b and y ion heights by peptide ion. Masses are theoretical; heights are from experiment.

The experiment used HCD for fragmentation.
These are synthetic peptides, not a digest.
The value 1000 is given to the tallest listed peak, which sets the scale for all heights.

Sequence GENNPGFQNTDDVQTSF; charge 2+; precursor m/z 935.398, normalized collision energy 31
    166.086 | 701 <y1>
    187.071 | 392 <b2>
    253.118 | 1000 <y2>
    301.114 | 400 <b3>
    354.166 | 348 <y3>
    415.157 | 336 <b4>
    569.231 | 241 <b6>
    716.300 | 423 <b7>
    844.358 | 260 <b8>
    1289.503 | 257 <b12>

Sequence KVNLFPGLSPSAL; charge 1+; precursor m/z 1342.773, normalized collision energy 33
    203.139 | 5 <y2>
    228.171 | 7 <b2>
    290.171 | 17 <y3>
    342.214 | 31 <b3>
    387.224 | 363 <y4>
    455.298 | 60 <b4>
    474.256 | 141 <y5>
    587.340 | 13 <y6>
    602.366 | 291 <b5>
    644.361 | 22 <y7>
    699.419 | 36 <b6>
    741.414 | 1000 <y8>
    756.440 | 36 <b7>
    869.524 | 178 <b8>
    888.483 | 132 <y9>
    956.556 | 199 <b9>
    1001.567 | 5 <y10>
    1053.609 | 7 <b10>
    1140.641 | 12 <b11>
    1211.678 | 27 <b12>

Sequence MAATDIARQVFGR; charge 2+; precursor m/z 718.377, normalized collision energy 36
    175.119 | 308 <y1>
    203.085 | 474 <b2>
    232.140 | 109 <y2>
    274.122 | 282 <b3>
    379.209 | 184 <y3>
    473.783 | 1000 <y8++>
    531.296 | 96 <y9++>
    581.820 | 69 <y10++>
    606.336 | 145 <y5>
    958.477 | 94 <b9>
    1261.636 | 94 <b12>

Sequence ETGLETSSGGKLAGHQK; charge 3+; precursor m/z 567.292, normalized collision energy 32
    147.113 | 44 <y1>
    231.098 | 98 <b2>
    275.171 | 70 <y2>
    288.119 | 35 <b3>
    327.190 | 6 <y6++>
    401.203 | 32 <b4>
    412.230 | 32 <y3>
    419.748 | 7 <y8++>
    448.259 | 48 <y9++>
    469.252 | 83 <y4>
    491.775 | 142 <y10++>
    530.246 | 5 <b5>
    535.291 | 333 <y11++>
    540.289 | 119 <y5>
    585.815 | 868 <y12++>
    650.336 | 1000 <y13++>
    653.373 | 95 <y6>
    706.878 | 91 <y14++>
    735.389 | 483 <y15++>
    781.468 | 14 <y7>
    785.913 | 49 <y16++>
    838.489 | 26 <y8>
    895.511 | 63 <y9>
    982.543 | 56 <y10>
    1069.575 | 47 <y11>
    1170.623 | 18 <y12>
    1299.665 | 6 <y13>

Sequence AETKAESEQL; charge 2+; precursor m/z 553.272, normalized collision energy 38
    132.102 | 670 <y1>
    201.087 | 1000 <b2>
    260.160 | 178 <y2>
    302.135 | 107 <b3>
    315.658 | 9 <b6++>
    423.696 | 15 <b8++>
    430.230 | 364 <b4>
    476.235 | 11 <y4>
    501.267 | 313 <b5>
    630.309 | 314 <b6>
    717.341 | 251 <b7>
    804.410 | 41 <y7>
    846.384 | 157 <b8>
    905.457 | 82 <y8>
    974.443 | 38 <b9>

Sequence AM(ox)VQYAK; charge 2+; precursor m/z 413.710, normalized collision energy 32
    147.113 | 949 <y1>
    218.150 | 283 <y2>
    219.080 | 498 <b2>
    318.148 | 80 <b3>
    381.213 | 563 <y3>
    509.272 | 332 <y4>
    608.340 | 1000 <y5>
    755.376 | 85 <y6>

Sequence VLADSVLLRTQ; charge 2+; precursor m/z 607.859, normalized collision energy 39
    147.076 | 65 <y1>
    213.160 | 1000 <b2>
    248.124 | 155 <y2>
    284.197 | 85 <b3>
    315.700 | 5 <y5++>
    399.224 | 41 <b4>
    404.225 | 288 <y3>
    486.256 | 101 <b5>
    517.309 | 389 <y4>
    630.393 | 670 <y5>
    698.408 | 3 <b7>
    729.462 | 235 <y6>
    811.492 | 5 <b8>
    816.494 | 686 <y7>
    931.521 | 412 <y8>
    967.594 | 19 <b9>
    1002.558 | 845 <y9>
    1115.642 | 98 <y10>

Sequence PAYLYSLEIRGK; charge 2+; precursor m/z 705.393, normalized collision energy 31
    169.097 | 494 <b2>
    204.134 | 7 <y2>
    332.160 | 704 <b3>
    360.235 | 57 <y3>
    445.245 | 219 <b4>
    473.319 | 145 <y4>
    483.274 | 54 <y8++>
    539.816 | 37 <y9++>
    602.362 | 143 <y5>
    603.830 | 9 <b10++>
    608.308 | 79 <b5>
    621.348 | 132 <y10++>
    656.867 | 67 <y11++>
    695.340 | 15 <b6>
    715.446 | 157 <y6>
    802.478 | 608 <y7>
    937.467 | 7 <b8>
    965.541 | 1000 <y8>
    1078.625 | 424 <y9>
    1206.652 | 13 <b10>
    1241.689 | 352 <y10>
    1312.726 | 150 <y11>

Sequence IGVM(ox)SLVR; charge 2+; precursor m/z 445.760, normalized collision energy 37
    171.113 | 416 <b2>
    175.119 | 959 <y1>
    270.181 | 82 <b3>
    274.187 | 197 <y2>
    311.173 | 78 <y5++>
    360.707 | 17 <y6++>
    387.271 | 197 <y3>
    474.303 | 1000 <y4>
    621.339 | 694 <y5>
    720.407 | 101 <y6>
    777.429 | 614 <y7>

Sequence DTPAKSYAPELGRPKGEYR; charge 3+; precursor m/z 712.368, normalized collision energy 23
    175.119 | 48 <y1>
    217.082 | 78 <b2>
    338.182 | 495 <y2>
    385.172 | 93 <b4>
    538.304 | 222 <y9++>
    600.299 | 62 <b6>
    651.352 | 143 <y11++>
    686.870 | 143 <y12++>
    693.854 | 71 <b13++>
    749.394 | 49 <y6>
    768.402 | 281 <y13++>
    811.918 | 1000 <y14++>
    834.399 | 40 <b8>
    875.965 | 287 <y15++>
    899.460 | 516 <b17++>
    911.484 | 127 <y16++>
    960.010 | 312 <y17++>

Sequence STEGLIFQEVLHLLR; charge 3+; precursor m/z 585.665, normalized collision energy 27
    175.119 | 288 <y1>
    189.087 | 521 <b2>
    288.203 | 545 <y2>
    401.287 | 350 <y3>
    538.346 | 415 <y4>
    577.838 | 703 <y9++>
    634.380 | 420 <y10++>
    719.432 | 983 <y12++>
    750.498 | 445 <y6>
    783.954 | 1000 <y13++>

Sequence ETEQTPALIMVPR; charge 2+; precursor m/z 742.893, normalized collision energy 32
    175.119 | 17 <y1>
    231.098 | 50 <b2>
    272.172 | 151 <y2>
    360.140 | 14 <b3>
    371.240 | 56 <y3>
    448.773 | 42 <y8++>
    488.199 | 15 <b4>
    499.297 | 7 <y9++>
    502.281 | 116 <y4>
    589.246 | 28 <b5>
    615.365 | 123 <y5>
    728.449 | 83 <y6>
    799.486 | 54 <y7>
    870.420 | 5 <b8>
    896.539 | 1000 <y8>
    997.586 | 212 <y9>
    1125.645 | 81 <y10>
    1254.688 | 36 <y11>

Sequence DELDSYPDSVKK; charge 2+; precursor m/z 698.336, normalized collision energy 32
    147.113 | 176 <y1>
    245.077 | 1000 <b2>
    275.208 | 155 <y2>
    358.161 | 154 <b3>
    461.308 | 159 <y4>
    473.188 | 63 <b4>
    560.220 | 70 <b5>
    576.301 | 91 <y10++>
    673.388 | 801 <y6>
    836.451 | 219 <y7>
    923.483 | 384 <y8>
    1038.510 | 494 <y9>
    1151.594 | 108 <y10>

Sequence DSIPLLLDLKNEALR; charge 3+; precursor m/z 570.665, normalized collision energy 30
    175.119 | 25 <y1>
    203.066 | 59 <b2>
    288.203 | 5 <y2>
    316.150 | 16 <b3>
    359.240 | 21 <y3>
    365.714 | 11 <y6++>
    422.256 | 92 <y7++>
    479.769 | 24 <y8++>
    488.283 | 17 <y4>
    536.311 | 51 <y9++>
    592.854 | 207 <y10++>
    602.326 | 91 <y5>
    649.396 | 114 <y11++>
    697.922 | 1000 <y12++>
    730.421 | 64 <y6>
    754.464 | 45 <y13++>
    843.505 | 61 <y7>
    958.532 | 95 <y8>
    1071.616 | 93 <y9>
    1184.700 | 47 <y10>